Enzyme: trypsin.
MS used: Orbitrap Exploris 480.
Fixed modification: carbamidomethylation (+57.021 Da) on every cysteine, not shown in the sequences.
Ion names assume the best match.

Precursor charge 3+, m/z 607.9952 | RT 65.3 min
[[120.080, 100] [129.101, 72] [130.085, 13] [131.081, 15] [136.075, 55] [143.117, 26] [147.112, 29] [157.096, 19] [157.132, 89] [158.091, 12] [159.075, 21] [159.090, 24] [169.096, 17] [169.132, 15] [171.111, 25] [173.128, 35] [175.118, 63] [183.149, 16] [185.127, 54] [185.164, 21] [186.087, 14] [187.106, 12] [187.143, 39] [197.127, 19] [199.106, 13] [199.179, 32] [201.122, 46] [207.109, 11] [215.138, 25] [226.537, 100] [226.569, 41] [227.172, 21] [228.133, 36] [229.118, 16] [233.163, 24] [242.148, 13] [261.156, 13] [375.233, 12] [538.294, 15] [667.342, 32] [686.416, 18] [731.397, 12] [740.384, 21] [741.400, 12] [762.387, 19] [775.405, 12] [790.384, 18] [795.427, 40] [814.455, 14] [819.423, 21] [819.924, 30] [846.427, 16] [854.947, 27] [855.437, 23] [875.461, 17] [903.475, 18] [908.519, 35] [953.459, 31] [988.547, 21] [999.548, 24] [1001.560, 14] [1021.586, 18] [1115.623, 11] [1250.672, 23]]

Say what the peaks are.
- 136.075: imm Y
- 157.132: a(2)
- 158.091: y(1)-NH3
- 175.118: y(1)
- 185.127: b(2)
- 242.148: b(3)
- 375.233: y(3)
- 538.294: y(4)
- 667.342: y(5)
- 731.397: y(12)-H2O^2
- 740.384: y(12)^2
- 795.427: y(6)
- 819.423: y(14)^2
- 819.924: y(14)^2 13C
- 846.427: y(15)-NH3^2
- 854.947: y(15)^2
- 908.519: y(7)
- 1021.586: y(8)
- 1250.672: y(10)

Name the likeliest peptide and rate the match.
LAGTTQNDIIKEYLSR
Assignment confidence: very strong

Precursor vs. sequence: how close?
Compared with the calculated m/z (607.9950), the error amounts to +0.3 ppm.